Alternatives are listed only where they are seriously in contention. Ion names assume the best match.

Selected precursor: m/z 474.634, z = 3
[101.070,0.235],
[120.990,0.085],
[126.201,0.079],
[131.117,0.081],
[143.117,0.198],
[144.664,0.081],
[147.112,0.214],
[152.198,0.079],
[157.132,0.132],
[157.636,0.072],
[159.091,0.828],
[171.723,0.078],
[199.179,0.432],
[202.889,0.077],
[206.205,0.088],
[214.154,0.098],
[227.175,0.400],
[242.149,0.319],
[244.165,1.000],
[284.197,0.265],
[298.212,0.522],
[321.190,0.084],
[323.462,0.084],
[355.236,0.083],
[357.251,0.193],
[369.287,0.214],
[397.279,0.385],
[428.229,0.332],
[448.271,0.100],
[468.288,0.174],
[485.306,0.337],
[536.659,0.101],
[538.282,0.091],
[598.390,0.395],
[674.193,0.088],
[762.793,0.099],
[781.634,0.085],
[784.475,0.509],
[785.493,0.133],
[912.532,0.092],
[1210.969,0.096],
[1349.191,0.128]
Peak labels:
147.112: y_1
244.165: y_2
357.251: y_3
485.306: y_4
598.390: y_5
784.475: y_6
912.532: y_7
227.175: b_2
298.212: b_3
397.279: b_4
199.179: a_2
369.287: a_4
214.154: internal-LQ-CO
242.149: internal-LQ
284.197: internal-LAV
428.229: internal-LQW
101.070: Q immonium
159.091: W immonium
Interpretation: ILAVLQWLQLPK (0.99)
Mods: none | Matched intensity: 74% | Species: Homo sapiens | Neutral mass: 1420.880 Da

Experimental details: Taxon: Homo sapiens. The sample was digested using trypsin. Fragmentation by HCD.